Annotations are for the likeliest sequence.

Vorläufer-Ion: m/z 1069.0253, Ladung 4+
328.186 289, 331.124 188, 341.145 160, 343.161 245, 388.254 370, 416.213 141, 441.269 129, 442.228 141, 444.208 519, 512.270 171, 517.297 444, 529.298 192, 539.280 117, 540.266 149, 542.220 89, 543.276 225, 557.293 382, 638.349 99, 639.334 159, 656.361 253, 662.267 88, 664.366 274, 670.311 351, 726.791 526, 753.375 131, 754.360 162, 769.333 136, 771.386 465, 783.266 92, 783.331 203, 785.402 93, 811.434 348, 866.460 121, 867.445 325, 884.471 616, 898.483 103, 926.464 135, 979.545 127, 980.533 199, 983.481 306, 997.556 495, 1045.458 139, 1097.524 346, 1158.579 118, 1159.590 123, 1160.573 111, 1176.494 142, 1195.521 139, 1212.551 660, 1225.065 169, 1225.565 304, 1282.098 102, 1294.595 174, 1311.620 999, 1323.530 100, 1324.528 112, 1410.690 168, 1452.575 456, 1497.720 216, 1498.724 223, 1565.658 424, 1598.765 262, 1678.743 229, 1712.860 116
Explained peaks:
1311.620,y11
1212.551,y10
884.471,b8
444.208,b4
997.556,b9
771.386,b7
517.297,y4
557.293,b5
388.254,y3
670.311,internal-PQDSNK
811.434,y6
1097.524,y9
867.445,b8-NH3
983.481,y8
1225.565,b21^2 iso1
328.186,internal-LVD
664.366,y5
1598.765,y14
656.361,b6
343.161,internal-DNL
1498.724,y13 iso1
1497.720,y13
980.533,b9-NH3
529.298,a5
331.124,internal-TDN
1294.595,y11-NH3
1225.065,b21^2
1410.690,y12
754.360,b7-NH3
341.145,internal-PQD
639.334,b6-NH3
540.266,b5-NH3
416.213,a4
442.228,internal-DNLV
1195.521,y10-NH3
926.464,y7
753.375,b7-H2O
441.269,internal-LVDI
979.545,b9-H2O
866.460,b8-H2O
539.280,b5-H2O
638.349,b6-H2O
783.266,internal-PYDMM(ox)E
542.220,internal-PQDSN
Assignment: ITDNLVDIIPQDSNKPYDMM(ox)EIITSVVDNGDFFEIQK
Probability correct: 45%
Competing matches: ITDNLVDIIPQDSNKPYDM(ox)MEIITSVVDNGDFFEIQK (confidence 45%)
The peaks do not settle the modification site.
Protein's organism: Acetivibrio thermocellus | Measured neutral mass: 4272.072 Da

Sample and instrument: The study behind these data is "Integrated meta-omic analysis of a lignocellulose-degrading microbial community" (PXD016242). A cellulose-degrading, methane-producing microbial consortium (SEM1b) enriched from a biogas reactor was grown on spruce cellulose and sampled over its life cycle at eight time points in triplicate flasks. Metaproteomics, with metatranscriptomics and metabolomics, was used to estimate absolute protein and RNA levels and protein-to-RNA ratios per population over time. Conditions of this sample: organism: SEM1b microbial consortium (Ruminiclostridium thermocellum, Coprothermobacter proteolyticus, Methanothermobacter thermautotrophicus and others); material: cells from culture; medium: spruce cellulose medium; time: 18 h. Protease for the digest: trypsin. The fragmentation method was HCD, and the measurements were made on Q Exactive.